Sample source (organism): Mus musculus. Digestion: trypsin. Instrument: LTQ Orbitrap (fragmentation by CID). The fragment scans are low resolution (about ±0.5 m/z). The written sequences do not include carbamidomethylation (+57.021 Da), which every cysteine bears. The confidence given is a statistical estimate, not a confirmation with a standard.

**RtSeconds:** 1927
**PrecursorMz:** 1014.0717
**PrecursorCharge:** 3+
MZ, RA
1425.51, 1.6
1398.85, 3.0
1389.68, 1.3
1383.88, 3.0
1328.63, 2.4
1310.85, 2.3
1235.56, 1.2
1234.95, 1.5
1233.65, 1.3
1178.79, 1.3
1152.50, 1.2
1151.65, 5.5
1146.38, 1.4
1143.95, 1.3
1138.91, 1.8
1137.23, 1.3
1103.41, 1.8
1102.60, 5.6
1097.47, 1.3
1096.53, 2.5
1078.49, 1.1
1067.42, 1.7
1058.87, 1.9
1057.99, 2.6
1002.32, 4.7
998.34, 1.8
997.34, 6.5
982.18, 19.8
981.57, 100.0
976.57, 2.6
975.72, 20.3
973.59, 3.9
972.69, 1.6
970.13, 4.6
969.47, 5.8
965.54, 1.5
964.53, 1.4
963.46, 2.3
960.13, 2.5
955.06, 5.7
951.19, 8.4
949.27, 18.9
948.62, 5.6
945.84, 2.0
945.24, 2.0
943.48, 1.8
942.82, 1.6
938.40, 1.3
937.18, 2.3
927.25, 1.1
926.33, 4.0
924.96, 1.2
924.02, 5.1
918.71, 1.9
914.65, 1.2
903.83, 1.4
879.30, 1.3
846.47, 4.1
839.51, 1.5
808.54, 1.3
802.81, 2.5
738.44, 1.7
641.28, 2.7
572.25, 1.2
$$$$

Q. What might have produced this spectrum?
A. AGEKGES[Phospho]PACS[Phospho]DHESGNAVASTSTAGFQK
Posterior probability: 0.95
Other possibilities: none

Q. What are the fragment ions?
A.
926.33: y9
997.34: y10
1096.53: y11
846.47: y17 2+
937.18: b17 2+
1057.99: b20 2+
969.47: b10-H3PO4
802.81: b15-H3PO4 2+
924.02: b18-H3PO4 2+
973.59: b19-H3PO4 2+
1398.85: b28-H3PO4 2+
981.57: prec-H3PO4 3+
927.25: y9 isotope
998.34: y10 isotope
1097.47: y11 isotope

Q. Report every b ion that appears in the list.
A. b17 and b20.

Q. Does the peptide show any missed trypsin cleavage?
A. Number missed: 1, directly after K4.

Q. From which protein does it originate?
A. MCG1035416 (mCG_1035416, A0ABJ3HKR0), residues 32 to 60.

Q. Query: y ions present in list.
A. y9, y10, y11 and y17.